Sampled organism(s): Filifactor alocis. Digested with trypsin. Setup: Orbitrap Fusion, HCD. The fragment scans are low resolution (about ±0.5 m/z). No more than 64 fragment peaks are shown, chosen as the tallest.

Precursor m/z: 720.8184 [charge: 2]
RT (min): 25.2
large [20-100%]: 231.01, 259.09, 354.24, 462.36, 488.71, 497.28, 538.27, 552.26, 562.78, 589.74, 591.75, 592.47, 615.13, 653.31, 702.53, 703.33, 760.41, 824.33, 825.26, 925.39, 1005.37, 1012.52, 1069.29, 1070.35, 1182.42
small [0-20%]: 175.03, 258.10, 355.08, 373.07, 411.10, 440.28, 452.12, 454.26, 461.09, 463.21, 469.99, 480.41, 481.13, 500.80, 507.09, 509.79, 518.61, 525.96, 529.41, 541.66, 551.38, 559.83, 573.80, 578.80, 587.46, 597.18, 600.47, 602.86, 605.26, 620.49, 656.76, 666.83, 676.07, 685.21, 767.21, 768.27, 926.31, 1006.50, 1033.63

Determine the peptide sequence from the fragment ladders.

The precursor sits at m/z 720.8184 with charge 2+, so the neutral mass is 1439.622 Da.

y series, C-terminal residue first, counted from water plus a proton (19.018):
y ion 552.26: +533.24 = an unread stretch
y ion 653.31: +101.05 = T
y ion 767.21: +113.90 = N
y ion 824.33: +57.12 = G
y ion 925.39: +101.06 = T
y ion 1012.52: +87.13 = S
y ion 1069.29: +56.77 = G
y ion 1182.42: +113.13 = L/I
MH+ - last y ion: 258.21 = possibly E + E

Reading, N- to C-terminus: {258.21}LGSTGNT{533.24} (unresolved stretches are given as masses). L stands for leucine or isoleucine, which have the same mass.

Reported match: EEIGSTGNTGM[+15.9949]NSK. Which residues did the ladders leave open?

258.21 = EE (calculated 258.085)
533.24 = GM[+15.9949]NSK (calculated 533.227)
Calculated mass 1439.620 Da; observed 1439.622 Da.

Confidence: very high
Matched peaks:
231.01 a2
259.09 b2
354.24 b3-18
411.10 b4-18
552.26 y5
591.75 y12^2+
653.31 y6
767.21 y7
824.33 y8
825.26 y8 M+1
925.39 y9
926.31 y9 M+1
1012.52 y10
1069.29 y11
1070.35 y11 M+1
1182.42 y12